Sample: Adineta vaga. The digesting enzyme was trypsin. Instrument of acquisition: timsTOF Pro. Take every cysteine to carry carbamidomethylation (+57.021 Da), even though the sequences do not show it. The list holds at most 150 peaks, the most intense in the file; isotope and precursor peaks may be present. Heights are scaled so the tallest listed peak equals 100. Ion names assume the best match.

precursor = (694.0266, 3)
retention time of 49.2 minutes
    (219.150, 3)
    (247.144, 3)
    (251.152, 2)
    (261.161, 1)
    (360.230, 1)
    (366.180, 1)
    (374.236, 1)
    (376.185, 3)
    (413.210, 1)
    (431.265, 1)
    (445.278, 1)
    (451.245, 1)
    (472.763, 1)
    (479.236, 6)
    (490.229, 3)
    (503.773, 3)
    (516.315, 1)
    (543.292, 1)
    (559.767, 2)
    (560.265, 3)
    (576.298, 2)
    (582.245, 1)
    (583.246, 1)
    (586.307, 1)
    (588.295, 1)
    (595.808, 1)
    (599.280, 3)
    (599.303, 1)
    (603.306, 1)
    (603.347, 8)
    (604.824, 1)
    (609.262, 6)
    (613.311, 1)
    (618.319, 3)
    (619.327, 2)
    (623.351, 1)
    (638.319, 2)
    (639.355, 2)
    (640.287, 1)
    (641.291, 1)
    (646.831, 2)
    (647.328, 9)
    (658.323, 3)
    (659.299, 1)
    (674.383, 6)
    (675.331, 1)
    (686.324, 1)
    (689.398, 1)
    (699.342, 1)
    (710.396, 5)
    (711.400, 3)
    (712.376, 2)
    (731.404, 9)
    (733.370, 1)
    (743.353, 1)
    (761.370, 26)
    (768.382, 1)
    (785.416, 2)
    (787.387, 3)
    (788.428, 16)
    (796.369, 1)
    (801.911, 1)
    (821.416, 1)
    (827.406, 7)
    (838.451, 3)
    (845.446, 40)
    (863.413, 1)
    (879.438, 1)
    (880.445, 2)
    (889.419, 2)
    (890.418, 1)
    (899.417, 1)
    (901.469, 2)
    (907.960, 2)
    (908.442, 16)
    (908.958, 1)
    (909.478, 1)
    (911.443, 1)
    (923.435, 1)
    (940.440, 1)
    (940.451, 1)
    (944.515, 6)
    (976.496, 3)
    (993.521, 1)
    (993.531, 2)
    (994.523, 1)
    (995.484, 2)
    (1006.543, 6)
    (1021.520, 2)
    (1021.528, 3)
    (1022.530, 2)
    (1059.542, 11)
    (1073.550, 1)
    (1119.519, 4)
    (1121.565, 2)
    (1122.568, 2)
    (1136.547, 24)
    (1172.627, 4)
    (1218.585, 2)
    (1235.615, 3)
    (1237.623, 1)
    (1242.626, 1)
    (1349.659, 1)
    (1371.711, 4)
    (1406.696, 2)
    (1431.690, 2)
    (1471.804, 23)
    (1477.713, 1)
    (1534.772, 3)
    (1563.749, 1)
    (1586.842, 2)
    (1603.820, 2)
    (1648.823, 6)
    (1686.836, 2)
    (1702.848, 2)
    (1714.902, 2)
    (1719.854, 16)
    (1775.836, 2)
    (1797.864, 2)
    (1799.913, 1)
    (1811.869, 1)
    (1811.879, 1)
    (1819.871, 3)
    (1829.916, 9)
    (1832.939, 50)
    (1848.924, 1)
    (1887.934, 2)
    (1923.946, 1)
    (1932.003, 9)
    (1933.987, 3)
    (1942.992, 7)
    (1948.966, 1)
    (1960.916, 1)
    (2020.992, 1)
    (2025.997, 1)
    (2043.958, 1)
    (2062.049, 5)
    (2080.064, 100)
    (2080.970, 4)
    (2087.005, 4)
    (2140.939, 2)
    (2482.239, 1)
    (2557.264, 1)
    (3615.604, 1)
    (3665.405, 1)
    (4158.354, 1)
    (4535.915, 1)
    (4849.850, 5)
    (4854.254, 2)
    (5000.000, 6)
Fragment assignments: {"374.236": "y3", "445.278": "y4", "516.315": "y5", "603.347": "y6", "674.383": "y7", "731.404": "y8", "788.428": "y9", "845.446": "y10", "944.515": "y11", "472.763": "y11++", "1059.542": "y12", "1172.627": "y13", "1829.916": "y20", "251.152": "b2", "479.236": "b5", "647.328": "b7", "761.370": "b8", "908.442": "b9", "1021.520": "b10", "1136.547": "b11", "1235.615": "b12", "618.319": "b12++", "646.831": "b13++", "1349.659": "b14", "675.331": "b14++", "1406.696": "b15", "1477.713": "b16", "1948.966": "y21-H2O", "743.353": "b8-H2O", "1119.519": "b11-NH3", "559.767": "b11-H2O++", "560.265": "b11-NH3++", "1218.585": "b12-NH3", "451.245": "a5", "733.370": "a8", "880.445": "a9", "993.531": "a10", "2080.064": "precursor", "376.185": "internal FLD", "490.229": "internal NFLD", "543.292": "internal PANFL", "658.323": "internal PANFLD", "1022.530": "b10 isotope"}
Suggested sequence: LHGGNPANFLDVGGGASAAQVK, probability 0.99
Molecular formula: C90H142N28O29
Intensity explained: 53%
Backbone bonds with an ion: 15 of 21